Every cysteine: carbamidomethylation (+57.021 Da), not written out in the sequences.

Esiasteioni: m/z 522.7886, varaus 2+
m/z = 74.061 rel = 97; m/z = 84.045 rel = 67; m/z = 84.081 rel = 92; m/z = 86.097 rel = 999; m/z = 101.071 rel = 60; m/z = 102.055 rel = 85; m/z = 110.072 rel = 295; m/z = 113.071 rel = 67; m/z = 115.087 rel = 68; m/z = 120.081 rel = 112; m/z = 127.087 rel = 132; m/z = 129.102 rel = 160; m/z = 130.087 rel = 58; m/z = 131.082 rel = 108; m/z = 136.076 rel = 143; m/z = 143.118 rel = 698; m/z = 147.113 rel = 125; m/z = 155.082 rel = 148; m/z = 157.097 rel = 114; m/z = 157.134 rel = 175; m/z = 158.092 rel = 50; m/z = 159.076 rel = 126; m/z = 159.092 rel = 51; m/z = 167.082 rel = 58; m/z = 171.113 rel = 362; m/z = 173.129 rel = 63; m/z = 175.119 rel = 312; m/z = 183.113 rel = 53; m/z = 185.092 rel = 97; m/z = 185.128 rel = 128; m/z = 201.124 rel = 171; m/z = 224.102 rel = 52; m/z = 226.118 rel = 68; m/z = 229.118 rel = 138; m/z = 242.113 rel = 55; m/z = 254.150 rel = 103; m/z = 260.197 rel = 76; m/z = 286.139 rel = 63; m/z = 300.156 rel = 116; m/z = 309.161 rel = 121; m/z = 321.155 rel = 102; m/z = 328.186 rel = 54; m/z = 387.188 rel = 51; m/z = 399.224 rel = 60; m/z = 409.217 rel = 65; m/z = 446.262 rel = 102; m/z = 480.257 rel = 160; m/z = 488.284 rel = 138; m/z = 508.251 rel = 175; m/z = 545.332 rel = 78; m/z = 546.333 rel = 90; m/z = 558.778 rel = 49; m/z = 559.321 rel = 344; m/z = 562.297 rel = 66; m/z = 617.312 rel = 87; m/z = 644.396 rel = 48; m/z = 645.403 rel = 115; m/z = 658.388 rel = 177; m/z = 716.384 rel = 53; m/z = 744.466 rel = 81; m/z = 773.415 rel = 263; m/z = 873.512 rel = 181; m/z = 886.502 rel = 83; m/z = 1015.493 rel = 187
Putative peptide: GTLDVAALER, very high, 99%
Mods: none
Chemical formula: C44H77N13O16
Theoretical neutral mass: 1043.5611 Da
Bonds covered: 6 of 9
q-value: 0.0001
From protein: Non-ribosomal peptide synthetase/polyketide synthase (MXAN_3779, Q1D5W2)
Residues whose order the peaks leave open: G1-T2, A7-E9
Marked peaks: imm T (74.06) | imm E-H2O (84.05) | imm L/I (86.10) | imm E (102.06) | a2 (131.08) | y1-NH3 (158.09) | b2 (159.08) | y1 (175.12) | b3-H2O (254.15) | internal DVA (286.14) | internal LDV (328.19) | b4 (387.19) | y4 (488.28) | y5 (559.32) | y6 (658.39) | y7 (773.42) | y8 (886.50)
Apparently also in the isolation window: AVEVVVGELK (2+), giving y1 (147.11) | b2 (171.11) | y2 (260.20) | b3 (300.16) | b4 (399.22) | y4 (446.26) | y5 (545.33) | y6 (644.40)

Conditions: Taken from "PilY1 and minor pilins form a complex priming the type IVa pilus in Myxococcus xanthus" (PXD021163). The sample material stems from Myxococcus xanthus DK 1622. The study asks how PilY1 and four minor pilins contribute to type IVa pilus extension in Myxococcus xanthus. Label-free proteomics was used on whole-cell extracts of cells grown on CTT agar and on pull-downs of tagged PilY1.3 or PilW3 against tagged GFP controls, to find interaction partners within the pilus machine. Recorded for this sample: strain: DK1622 derivative. The digest was prepared with trypsin. Tandem mass spectra were obtained on Q Exactive.